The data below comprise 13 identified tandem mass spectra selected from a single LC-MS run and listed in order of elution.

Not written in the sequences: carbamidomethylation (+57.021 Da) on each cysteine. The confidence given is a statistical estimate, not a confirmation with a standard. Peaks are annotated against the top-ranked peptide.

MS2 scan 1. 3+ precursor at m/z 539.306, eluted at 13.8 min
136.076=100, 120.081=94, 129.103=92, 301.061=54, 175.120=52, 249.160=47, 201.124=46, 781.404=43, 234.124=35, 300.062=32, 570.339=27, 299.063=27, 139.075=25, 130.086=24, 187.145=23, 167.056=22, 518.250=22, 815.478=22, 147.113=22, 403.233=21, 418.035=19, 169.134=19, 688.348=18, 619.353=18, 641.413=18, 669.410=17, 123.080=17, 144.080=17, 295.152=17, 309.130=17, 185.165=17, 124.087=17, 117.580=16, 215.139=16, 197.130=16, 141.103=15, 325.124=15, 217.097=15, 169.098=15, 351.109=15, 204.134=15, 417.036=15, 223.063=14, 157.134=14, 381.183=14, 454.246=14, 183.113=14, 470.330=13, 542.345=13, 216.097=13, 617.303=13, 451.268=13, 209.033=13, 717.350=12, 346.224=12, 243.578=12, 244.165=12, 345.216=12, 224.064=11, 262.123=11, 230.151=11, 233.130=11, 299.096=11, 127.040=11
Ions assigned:
y1	147.113
y3	381.183
y5	617.303
y6	688.348
b2	215.139
b4	451.268
b6	619.353
b8	815.478
y1-H2O	129.103
y1-NH3	130.086
b2-H2O	197.130
a2	187.145
Candidate peptides: {"TLVHPAPVIAVHM[Oxidation]SK": "fairly confident"}
Monoisotopic mass: 1614.8916 Da
Share of listed intensity explained: 20%
Backbone bonds with an ion: 8 of 14
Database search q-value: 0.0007
From protein: sulfate adenylyltransferase (cysNC, A0A0K2G723)
Position in protein: 552-566
Precursor neutral mass: 1614.896 Da
Order taken from the database: T1-L2, V3-H4, P5-A6, P7-V8, V11-H12, M13-S14

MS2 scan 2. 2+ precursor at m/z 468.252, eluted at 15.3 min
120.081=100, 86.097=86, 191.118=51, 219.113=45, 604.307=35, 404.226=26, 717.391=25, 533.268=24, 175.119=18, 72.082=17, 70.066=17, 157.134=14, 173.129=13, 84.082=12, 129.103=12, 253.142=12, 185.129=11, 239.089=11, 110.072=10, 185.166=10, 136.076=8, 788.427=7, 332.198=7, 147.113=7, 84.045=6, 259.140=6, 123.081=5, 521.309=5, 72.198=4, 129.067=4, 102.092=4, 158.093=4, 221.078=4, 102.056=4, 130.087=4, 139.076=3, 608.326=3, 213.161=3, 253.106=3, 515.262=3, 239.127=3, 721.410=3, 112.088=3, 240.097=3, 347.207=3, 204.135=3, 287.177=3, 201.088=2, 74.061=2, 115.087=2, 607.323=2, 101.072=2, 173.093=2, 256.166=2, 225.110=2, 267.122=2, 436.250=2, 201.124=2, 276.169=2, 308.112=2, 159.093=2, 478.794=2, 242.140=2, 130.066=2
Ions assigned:
y1	175.119
y2	276.169
y3	347.207
y4	404.226
y5	533.268
y6	604.307
y7	717.391
y8	788.427
b2	219.113
b3	332.198
y1-NH3	158.093
y2-NH3	259.140
y5-H2O	515.262
a2	191.118
internal-GA-CO	101.072
internal-GA	129.067
internal-AL-CO	157.134
internal-AT	173.093
internal-AL	185.129
internal-AE	201.088
internal-ALA	256.166
T immonium	74.061
E-H2O immonium	84.045
L/I immonium	86.097
E immonium	102.056
R-NH3 immonium	112.088
F immonium	120.081
Candidate peptides: {"FALAEGATR": "confident"}
Monoisotopic mass: 934.4872 Da
Share of listed intensity explained: 71%
Backbone bonds with an ion: 8 of 8
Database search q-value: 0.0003
From protein: Uncharacterized protein (NITMOv2_3176, A0A0K2GF38)
Position in protein: 381-389
Precursor neutral mass: 934.489 Da
Order taken from the database: none

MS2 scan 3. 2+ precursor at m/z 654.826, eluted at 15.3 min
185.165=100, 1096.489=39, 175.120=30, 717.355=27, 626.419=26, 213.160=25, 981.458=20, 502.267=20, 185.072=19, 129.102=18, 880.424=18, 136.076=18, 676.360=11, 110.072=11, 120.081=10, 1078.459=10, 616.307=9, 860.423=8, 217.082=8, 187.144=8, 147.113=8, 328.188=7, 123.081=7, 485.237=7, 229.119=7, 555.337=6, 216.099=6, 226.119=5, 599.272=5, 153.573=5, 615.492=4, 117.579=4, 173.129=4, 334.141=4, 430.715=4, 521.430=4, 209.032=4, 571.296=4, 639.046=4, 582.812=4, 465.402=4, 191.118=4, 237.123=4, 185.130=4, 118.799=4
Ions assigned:
y1	175.120
y4	502.267
y5	616.307
y6	717.355
y7	880.424
y8	981.458
y9	1096.489
b2	213.160
b3	328.188
y4-NH3	485.237
y5-NH3	599.272
a2	185.165
internal-TN	216.099
internal-DT	217.082
internal-ID	229.119
Y immonium	136.076
Candidate peptides: {"VIDTYTNPTER": "confident"}
Monoisotopic mass: 1307.6357 Da
Share of listed intensity explained: 62%
Backbone bonds with an ion: 7 of 10
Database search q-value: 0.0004
From protein: Tetratricopeptide repeat protein (NITMOv2_3816, A0A0K2GGZ1)
Position in protein: 124-134
Precursor neutral mass: 1307.637 Da
Order taken from the database: V1-I2, P8-E10

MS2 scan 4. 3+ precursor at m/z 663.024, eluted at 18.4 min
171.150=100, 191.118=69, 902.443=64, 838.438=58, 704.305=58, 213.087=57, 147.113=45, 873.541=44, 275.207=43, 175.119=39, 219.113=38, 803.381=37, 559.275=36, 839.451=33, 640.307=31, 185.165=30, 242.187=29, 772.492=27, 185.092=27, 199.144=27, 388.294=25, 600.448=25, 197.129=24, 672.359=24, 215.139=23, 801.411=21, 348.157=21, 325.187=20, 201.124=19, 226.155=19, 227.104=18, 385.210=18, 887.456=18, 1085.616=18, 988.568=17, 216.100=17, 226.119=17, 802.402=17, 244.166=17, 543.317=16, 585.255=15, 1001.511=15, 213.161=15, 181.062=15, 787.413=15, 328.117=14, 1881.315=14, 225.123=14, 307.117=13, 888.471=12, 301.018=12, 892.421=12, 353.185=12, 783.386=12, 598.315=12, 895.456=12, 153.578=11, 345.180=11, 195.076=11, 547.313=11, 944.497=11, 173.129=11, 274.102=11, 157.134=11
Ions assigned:
y1	147.113
y2	275.207
y3	388.294
y5	600.448
y7	772.492
y8	873.541
y9	988.568
y10	1085.616
y10++	543.317
y17++	944.497
b2	199.144
b7	787.413
b8	902.443
b7-H2O++	385.210
b8-CH4SO	838.438
a2	171.150
internal-DTG	274.102
internal-DPD	328.117
internal-PDTGDV	585.255
Candidate peptides: {"VVGRDLM[Oxidation]DPDTGDVILKK": "confident"}
Monoisotopic mass: 1986.0456 Da
Share of listed intensity explained: 37%
Backbone bonds with an ion: 11 of 17
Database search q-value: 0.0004
From protein: DNA-directed RNA polymerase subunit beta (rpoB, A0A0K2GAJ6)
Position in protein: 991-1008
Precursor neutral mass: 1986.050 Da
Order taken from the database: G3-M7, G12-D13, V14-I15

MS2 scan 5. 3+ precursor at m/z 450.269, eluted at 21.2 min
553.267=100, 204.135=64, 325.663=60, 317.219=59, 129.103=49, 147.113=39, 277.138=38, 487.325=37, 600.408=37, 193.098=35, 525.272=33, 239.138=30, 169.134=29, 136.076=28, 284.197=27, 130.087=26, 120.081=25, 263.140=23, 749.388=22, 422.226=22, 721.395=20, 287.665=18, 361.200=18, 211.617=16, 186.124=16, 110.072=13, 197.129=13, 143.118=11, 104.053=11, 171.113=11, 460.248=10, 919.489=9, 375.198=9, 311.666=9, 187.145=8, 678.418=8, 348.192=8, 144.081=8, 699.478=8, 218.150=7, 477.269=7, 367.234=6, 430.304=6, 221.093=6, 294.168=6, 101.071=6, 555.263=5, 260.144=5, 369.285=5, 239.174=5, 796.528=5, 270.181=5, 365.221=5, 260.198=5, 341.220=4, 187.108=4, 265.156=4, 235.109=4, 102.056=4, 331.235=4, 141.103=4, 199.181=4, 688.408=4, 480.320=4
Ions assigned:
y1	147.113
y2	204.135
y3	317.219
y4	430.304
y5	487.325
y6	600.408
y7	699.478
y8	796.528
b2	294.168
b4	422.226
b4++	211.617
b5	553.267
b5++	277.138
b6++	325.663
b7	749.388
b7++	375.198
b9	919.489
b9++	460.248
y1-H2O	129.103
y1-NH3	130.087
y2-H2O	186.124
y2-NH3	187.108
a5	525.272
a7	721.395
internal-LG-CO	143.118
internal-PV-CO	169.134
internal-LG	171.113
internal-PV	197.129
internal-VLG	270.181
internal-LGI	284.197
internal-GILG	341.220
internal-PVLG	367.234
internal-PVLGI	480.320
M immonium	104.053
H immonium	110.072
Candidate peptides: {"HRAGMPVLGILGK": "confident"}
Monoisotopic mass: 1347.7809 Da
Share of listed intensity explained: 73%
Backbone bonds with an ion: 10 of 12
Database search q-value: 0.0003
Precursor neutral mass: 1347.785 Da
Order taken from the database: H1-R2, A3-G4

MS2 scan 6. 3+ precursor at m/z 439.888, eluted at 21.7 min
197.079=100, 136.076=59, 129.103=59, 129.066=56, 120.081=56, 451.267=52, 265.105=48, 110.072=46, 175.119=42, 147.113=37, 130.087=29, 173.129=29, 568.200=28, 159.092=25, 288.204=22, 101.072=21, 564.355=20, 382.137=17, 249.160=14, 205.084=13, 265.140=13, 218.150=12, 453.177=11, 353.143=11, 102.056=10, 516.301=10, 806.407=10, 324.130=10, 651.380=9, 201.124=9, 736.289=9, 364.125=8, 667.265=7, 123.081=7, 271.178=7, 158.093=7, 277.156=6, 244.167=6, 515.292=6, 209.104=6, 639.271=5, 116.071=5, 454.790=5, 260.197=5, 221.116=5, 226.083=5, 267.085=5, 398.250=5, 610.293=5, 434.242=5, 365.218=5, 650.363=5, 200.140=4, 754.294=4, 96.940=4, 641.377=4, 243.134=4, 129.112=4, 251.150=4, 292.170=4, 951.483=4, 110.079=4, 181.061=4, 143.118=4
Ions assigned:
y1	175.119
y2	288.204
y3	451.267
y4	564.355
y5	651.380
b3	382.137
b4	453.177
b5	568.200
b6	667.265
b7	754.294
y1-NH3	158.093
y2-NH3	271.178
y3-NH3	434.242
b3-H2O	364.125
b7-H2O	736.289
a6	639.271
internal-HAD	324.130
E immonium	102.056
H immonium	110.072
R immonium	129.112
Y immonium	136.076
Candidate peptides: {"DEHADVSLYLR": "confident"}
Monoisotopic mass: 1316.6361 Da
Share of listed intensity explained: 36%
Backbone bonds with an ion: 8 of 10
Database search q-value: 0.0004
From protein: Biopolymer transport protein ExbD (exbD, A0A0K2GGM3)
Position in protein: 90-100
Precursor neutral mass: 1316.642 Da
Order taken from the database: D1-H3

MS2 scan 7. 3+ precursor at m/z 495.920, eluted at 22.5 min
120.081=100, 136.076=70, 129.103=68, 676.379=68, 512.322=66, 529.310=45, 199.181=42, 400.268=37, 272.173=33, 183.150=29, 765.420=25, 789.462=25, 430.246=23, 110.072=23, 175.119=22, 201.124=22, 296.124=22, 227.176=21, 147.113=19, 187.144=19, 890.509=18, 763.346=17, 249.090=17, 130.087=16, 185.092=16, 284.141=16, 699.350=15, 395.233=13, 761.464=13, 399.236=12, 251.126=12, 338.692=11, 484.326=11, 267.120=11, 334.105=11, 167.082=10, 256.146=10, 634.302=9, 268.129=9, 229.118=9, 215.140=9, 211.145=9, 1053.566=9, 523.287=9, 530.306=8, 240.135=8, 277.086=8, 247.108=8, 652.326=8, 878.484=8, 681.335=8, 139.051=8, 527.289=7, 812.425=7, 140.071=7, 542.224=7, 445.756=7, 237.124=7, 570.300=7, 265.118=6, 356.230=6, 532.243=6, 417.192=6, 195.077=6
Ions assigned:
y1	175.119
y2	272.173
y3	400.268
y4	529.310
y5	676.379
y5++	338.692
y6	789.462
y6++	395.233
y7	890.509
y7++	445.756
y8	1053.566
y8++	527.289
b2	277.086
b3	334.105
b5-CH4SO	532.243
a2	249.090
internal-TL-CO	187.144
internal-TL	215.140
internal-YT-CO	237.124
internal-YT-H2O	247.108
internal-YT	265.118
F immonium	120.081
Y immonium	136.076
Candidate peptides: {"M[Oxidation]EGVYTLFEKPR": "confident"}
Monoisotopic mass: 1484.7334 Da
Share of listed intensity explained: 46%
Backbone bonds with an ion: 10 of 11
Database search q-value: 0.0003
From protein: DNA-directed RNA polymerase subunit beta' (rpoC, A0A0K2G9J9)
Position in protein: 1-12
Precursor neutral mass: 1484.738 Da
Order taken from the database: M1-E2
Probable second peptide in the scan: KGGVGLPIEGM[Oxidation]PWK/3 at m/z 495.60, with y1 147.113, b5 399.236, y3 430.246, b6 512.322, y5 634.302, y6 763.346

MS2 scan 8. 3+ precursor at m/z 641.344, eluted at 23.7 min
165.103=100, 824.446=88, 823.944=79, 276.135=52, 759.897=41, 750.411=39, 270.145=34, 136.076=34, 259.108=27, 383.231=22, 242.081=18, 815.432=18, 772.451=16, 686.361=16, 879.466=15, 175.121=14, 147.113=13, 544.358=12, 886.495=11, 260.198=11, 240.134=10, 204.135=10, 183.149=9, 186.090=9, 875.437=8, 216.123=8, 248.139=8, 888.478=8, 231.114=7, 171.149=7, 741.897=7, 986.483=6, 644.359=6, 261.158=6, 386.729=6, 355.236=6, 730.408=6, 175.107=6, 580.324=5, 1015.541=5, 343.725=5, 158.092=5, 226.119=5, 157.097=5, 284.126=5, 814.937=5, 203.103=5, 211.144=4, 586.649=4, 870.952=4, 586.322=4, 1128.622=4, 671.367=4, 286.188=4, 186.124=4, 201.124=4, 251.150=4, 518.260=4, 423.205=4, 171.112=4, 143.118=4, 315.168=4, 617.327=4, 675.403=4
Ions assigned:
y1	147.113
y4	544.358
y5	675.403
y6	772.451
y6++	386.729
y7	886.495
y8	1015.541
y9	1128.622
y13++	750.411
y14++	823.944
b2	276.135
b3	423.205
y2-NH3	286.188
y13-NH3++	741.897
y14-H2O++	814.937
y14-NH3++	815.432
b2-NH3	259.108
a2	248.139
y14++ isotope	824.446
Candidate peptides: {"FQFGTGRLENPMQIRK": "confident"}
Monoisotopic mass: 1920.9992 Da
Share of listed intensity explained: 44%
Backbone bonds with an ion: 9 of 15
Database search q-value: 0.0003
From protein: Large ribosomal subunit protein uL29 (rpmC, A0A0K2GAK8)
Position in protein: 32-47
Precursor neutral mass: 1921.010 Da
Order taken from the database: F1-Q2, G4-R7, Q13-R15

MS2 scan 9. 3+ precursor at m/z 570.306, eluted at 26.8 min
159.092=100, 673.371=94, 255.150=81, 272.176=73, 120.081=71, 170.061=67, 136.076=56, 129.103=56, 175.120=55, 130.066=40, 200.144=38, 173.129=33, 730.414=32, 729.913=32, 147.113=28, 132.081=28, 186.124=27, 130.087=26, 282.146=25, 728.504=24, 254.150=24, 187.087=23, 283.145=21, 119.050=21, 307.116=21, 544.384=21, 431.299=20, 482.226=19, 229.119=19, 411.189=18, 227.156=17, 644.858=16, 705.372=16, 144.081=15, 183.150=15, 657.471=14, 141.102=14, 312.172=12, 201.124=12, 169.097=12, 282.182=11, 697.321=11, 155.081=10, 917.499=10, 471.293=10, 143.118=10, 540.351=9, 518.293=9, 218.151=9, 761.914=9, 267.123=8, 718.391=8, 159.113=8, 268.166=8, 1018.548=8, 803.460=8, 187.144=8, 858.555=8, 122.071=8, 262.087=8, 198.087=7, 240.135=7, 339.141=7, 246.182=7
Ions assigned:
y1	175.120
y8++	518.293
y12++	705.372
y13++	761.914
y6-NH3	803.460
y7-NH3	917.499
y8-NH3	1018.548
y12-CH4SO++	673.371
y13-CH4SO++	729.913
a2	272.176
internal-GGM[Oxidation]	262.087
F immonium	120.081
W immonium	159.092
y13-CH4SO++ isotope	730.414
Candidate peptides: {"WLGGM[Oxidation]LTNFQTIRR": "fairly confident"}
Monoisotopic mass: 1707.8879 Da
Share of listed intensity explained: 34%
Backbone bonds with an ion: 4 of 13
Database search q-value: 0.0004
From protein: Small ribosomal subunit protein uS2 (rpsB, A0A0K2GB56)
Position in protein: 96-109
Precursor neutral mass: 1707.896 Da
Order taken from the database: G3-L6, T7-R13

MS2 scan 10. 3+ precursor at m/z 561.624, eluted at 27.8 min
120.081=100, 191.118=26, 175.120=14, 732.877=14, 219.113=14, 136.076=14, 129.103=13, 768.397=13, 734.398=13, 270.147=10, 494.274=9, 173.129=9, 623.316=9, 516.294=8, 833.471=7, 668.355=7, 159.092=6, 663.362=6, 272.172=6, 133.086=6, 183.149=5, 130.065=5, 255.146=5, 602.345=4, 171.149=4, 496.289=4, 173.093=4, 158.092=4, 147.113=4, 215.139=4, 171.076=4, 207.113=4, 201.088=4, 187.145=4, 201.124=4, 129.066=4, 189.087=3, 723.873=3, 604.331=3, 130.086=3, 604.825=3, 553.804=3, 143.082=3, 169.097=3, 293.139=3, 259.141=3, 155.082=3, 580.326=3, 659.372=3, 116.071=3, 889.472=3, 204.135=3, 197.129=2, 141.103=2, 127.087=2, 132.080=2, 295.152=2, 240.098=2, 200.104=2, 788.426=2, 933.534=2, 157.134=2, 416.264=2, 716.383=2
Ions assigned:
y1	175.120
y4	494.274
y5	623.316
y8++	496.289
y9++	553.804
y10++	604.331
y11++	668.355
y12++	732.877
y13++	768.397
b2	219.113
y1-NH3	158.092
y2-NH3	259.141
y12-H2O++	723.873
a2	191.118
internal-AE-CO	173.093
internal-AE	201.088
F immonium	120.081
Candidate peptides: {"FAEQTDRLVEAFTR": "confident"}
Monoisotopic mass: 1681.8424 Da
Share of listed intensity explained: 53%
Backbone bonds with an ion: 9 of 13
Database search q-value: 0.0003
From protein: Argininosuccinate lyase (argH, A0A0K2G7A4)
Position in protein: 21-34
Precursor neutral mass: 1681.850 Da
Order taken from the database: R7-V9, A11-T13

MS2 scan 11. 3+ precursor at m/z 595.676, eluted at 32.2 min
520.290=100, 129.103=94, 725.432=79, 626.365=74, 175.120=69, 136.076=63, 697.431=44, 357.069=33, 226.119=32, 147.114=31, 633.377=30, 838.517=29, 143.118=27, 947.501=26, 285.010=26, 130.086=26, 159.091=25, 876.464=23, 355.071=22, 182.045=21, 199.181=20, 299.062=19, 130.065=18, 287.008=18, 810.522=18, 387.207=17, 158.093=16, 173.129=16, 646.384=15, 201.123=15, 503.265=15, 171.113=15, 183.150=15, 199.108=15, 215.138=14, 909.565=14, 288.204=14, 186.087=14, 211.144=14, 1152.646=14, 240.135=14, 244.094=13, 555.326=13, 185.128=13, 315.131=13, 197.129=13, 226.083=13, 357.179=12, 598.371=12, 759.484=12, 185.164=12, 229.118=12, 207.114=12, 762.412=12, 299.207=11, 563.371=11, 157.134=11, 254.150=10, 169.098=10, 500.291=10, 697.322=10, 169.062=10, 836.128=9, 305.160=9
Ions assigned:
y1	175.120
y4	520.290
y5	633.377
y6	762.412
y7	876.464
y8	947.501
b5	555.326
b6	626.365
b7	725.432
b8	838.517
b9	909.565
b11	1152.646
y1-NH3	158.093
y2-NH3	305.160
y4-NH3	503.265
a6	598.371
a8	810.522
internal-ANE	315.131
internal-NEI	357.179
Candidate peptides: {"RLEVGAVLANEIPTFR": "confident"}
Monoisotopic mass: 1783.9945 Da
Share of listed intensity explained: 39%
Backbone bonds with an ion: 9 of 15
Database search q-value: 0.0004
From protein: NAD-dependent aldehyde dehydrogenase (NITMOv2_4299, A0A0K2GIB6)
Position in protein: 422-437
Precursor neutral mass: 1784.006 Da
Order taken from the database: R1-G5, P13-F15

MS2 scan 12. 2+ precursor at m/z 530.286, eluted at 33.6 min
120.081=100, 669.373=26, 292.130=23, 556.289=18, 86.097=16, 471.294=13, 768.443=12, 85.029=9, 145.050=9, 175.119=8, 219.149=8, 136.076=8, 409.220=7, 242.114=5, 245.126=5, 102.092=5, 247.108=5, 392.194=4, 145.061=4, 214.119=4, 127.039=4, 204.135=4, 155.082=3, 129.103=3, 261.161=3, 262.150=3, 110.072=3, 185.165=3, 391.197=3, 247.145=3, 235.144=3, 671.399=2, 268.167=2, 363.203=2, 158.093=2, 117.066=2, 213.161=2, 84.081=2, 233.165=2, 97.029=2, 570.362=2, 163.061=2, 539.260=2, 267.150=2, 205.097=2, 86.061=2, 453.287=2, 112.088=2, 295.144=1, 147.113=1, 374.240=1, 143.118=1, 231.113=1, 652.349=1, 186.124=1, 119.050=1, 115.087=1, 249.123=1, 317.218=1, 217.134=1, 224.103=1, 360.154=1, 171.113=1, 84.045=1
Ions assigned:
y1	175.119
y2	262.150
y3	409.220
y4	556.289
y5	669.373
y6	768.443
b2	145.061
b3	292.130
b4	391.197
y1-NH3	158.093
y2-NH3	245.126
y3-NH3	392.194
y4-NH3	539.260
y5-NH3	652.349
a2	117.066
a4	363.203
internal-VL-CO	185.165
internal-GF	205.097
internal-VL	213.161
internal-FV-CO	219.149
internal-LF-CO	233.165
internal-FV	247.145
internal-LF	261.161
internal-FF-CO	267.150
internal-FF	295.144
L/I immonium	86.097
R-NH3 immonium	112.088
F immonium	120.081
Candidate peptides: {"SGFVLFFSR": "confident"}
Monoisotopic mass: 1058.5549 Da
Share of listed intensity explained: 71%
Backbone bonds with an ion: 7 of 8
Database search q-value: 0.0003
From protein: Outer membrane protein assembly factor BamE domain-containing protein (NITMOv2_0246, A0A0K2G6X8)
Position in protein: 77-85
Precursor neutral mass: 1058.557 Da
Order taken from the database: S1-G2

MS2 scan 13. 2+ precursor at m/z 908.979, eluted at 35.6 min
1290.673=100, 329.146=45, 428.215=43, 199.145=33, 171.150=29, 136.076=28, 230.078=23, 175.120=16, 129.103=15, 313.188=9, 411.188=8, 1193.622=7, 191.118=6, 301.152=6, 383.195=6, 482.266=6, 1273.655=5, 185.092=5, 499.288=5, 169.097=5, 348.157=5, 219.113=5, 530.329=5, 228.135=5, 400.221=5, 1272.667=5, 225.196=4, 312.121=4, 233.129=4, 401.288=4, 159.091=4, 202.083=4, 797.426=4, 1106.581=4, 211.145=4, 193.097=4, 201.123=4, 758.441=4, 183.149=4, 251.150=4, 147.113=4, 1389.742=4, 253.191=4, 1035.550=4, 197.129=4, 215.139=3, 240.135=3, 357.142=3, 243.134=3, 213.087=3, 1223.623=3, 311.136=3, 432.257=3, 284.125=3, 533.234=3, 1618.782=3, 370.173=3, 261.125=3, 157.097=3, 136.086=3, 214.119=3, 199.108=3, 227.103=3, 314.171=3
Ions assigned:
y1	175.120
y3	401.288
y4	530.329
y6	758.441
y8	1035.550
y9	1106.581
y10	1193.622
y11	1290.673
y12	1389.742
b2	199.145
b3	313.188
b4	428.215
y11-H2O	1272.667
y11-NH3	1273.655
b4-NH3	411.188
a2	171.150
a4	400.221
internal-PS-CO	157.097
internal-PS	185.092
internal-VP	197.129
internal-ND-CO	202.083
internal-VN	214.119
internal-EL-CO	215.139
internal-ND	230.078
internal-EL	243.134
internal-VND	329.146
internal-PSAN	370.173
internal-PSANY	533.234
Y immonium	136.076
Candidate peptides: {"VVNDVPSANYVEELLR": "confident"}
Monoisotopic mass: 1815.9367 Da
Share of listed intensity explained: 73%
Backbone bonds with an ion: 11 of 15
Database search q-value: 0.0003
From protein: HD/PDEase domain-containing protein (NITMOv2_3545, A0A0K2GH56)
Position in protein: 98-113
Precursor neutral mass: 1815.943 Da
Order taken from the database: N9-Y10, V11-E12

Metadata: Organism: Nitrospira moscoviensis. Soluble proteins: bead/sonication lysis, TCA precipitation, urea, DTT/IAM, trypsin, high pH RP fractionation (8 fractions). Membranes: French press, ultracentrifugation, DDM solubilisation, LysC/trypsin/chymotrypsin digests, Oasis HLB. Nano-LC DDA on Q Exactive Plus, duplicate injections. Sample details: strain: M-1; genome: NZ_CP011801.1; material: cells; medium: NOB mineral salts medium with nitrite; setting: membrane bioreactor, steady state; extract: membrane protein fraction (DDM solubilised). Proteins were subjected to digestion with trypsin.